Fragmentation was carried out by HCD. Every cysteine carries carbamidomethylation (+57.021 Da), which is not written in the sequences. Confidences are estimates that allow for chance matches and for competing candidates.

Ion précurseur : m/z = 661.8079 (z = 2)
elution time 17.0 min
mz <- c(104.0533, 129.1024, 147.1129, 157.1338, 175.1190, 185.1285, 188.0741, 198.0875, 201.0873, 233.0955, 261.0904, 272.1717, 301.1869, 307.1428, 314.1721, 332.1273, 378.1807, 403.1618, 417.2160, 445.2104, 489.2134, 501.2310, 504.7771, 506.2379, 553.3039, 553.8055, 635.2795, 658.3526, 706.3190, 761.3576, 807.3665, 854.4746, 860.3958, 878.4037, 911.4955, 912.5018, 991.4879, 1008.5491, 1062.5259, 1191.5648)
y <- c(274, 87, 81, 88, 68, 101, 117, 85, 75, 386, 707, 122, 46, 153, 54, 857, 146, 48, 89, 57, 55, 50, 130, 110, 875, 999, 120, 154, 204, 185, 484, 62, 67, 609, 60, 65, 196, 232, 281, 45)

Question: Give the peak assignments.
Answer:
y1 +K 147.1129
y2 +C 307.1428
y3 +A 378.1807
y4 +Q 506.2379
y5 +E 635.2795
y6 +A 706.3190
y7 +T 807.3665
y8 +A 878.4037
y9 +L 991.4879
y10 +A 1062.5259
y11 +E 1191.5648
b2 +ME 261.0904
b3 +A 332.1273
b4 +L 445.2104
y1-18 129.1024
y4-17 489.2134
y8-18 860.3958
a2 233.0955
a4 417.2160
int(AL-28) 157.1338
int(AL) 185.1285
int(EA) 201.0873
int(EAL) 314.1721
Imm-M 104.0533

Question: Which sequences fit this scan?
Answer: MEALATAEQACK
Assignment confidence: very high
Runners-up: nothing close

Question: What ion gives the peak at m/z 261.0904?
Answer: m/z 261.0904 is due to b2, that is, the first 2 residues (ME), charge 1+.

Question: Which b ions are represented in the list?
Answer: b2, b3 and b4.